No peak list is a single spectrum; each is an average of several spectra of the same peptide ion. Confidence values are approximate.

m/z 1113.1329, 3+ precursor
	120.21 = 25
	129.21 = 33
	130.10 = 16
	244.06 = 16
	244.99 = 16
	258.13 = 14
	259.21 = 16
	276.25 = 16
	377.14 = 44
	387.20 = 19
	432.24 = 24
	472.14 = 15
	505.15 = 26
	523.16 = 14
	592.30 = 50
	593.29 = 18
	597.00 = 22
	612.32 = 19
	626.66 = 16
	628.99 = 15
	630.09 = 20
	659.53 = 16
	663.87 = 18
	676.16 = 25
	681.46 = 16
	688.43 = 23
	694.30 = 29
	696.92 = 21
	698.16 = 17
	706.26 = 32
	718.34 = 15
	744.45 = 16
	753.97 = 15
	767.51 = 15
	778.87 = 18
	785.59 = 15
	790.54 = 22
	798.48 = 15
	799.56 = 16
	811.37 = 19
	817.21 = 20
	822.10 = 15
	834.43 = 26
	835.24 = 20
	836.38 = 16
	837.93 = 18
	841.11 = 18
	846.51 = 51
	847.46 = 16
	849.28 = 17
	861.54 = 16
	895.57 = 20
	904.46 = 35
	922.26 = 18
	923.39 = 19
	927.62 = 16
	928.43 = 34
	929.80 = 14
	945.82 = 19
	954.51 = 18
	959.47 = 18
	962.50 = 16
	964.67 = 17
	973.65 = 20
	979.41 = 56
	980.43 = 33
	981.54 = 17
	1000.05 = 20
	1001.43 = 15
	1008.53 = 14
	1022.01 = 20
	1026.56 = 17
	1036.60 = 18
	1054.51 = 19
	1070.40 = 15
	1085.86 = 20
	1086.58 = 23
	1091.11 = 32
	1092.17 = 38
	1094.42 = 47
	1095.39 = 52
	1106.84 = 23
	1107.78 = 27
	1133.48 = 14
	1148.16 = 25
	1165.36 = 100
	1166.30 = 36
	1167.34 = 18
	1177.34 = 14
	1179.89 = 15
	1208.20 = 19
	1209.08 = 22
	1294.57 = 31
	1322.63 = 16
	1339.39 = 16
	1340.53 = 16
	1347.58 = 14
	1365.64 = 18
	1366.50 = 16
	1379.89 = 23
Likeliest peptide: FGINM(+15.99)DNLSSEDKEVEM(+15.99)AEADGSEN(+0.98)SGATEK
How sure: 0.75
Competing matches: FGINM(+15.99)DN(+0.98)LSSEDKEVEM(+15.99)AEADGSENSGATEK (confidence 0.25)
Peak identities (best match): 1165.36 is y22^2, 1095.39 is y11 or b10, 592.30 is y6, 377.14 is y3, 694.30 is b6, 505.15 is y5, 676.16 is b6-H2O, 432.24 is b4, 1086.58 is b19^2, 1209.08 is y23^2, 1000.05 is y19^2, 1022.01 is b18^2, 1208.20 is b22^2, 923.39 is y9, 593.29 is y6 M+1, 276.25 is y2, 1322.63 is y25^2, 1340.53 is b12 M+1, 1339.39 is b12, 822.10 is y16^2, 1008.53 is b9, 258.13 is y2-H2O

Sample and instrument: Material from Zea mays was analysed. Spectra were acquired by HCD fragmentation. Fragment masses are of low resolution, good to about 0.5 m/z.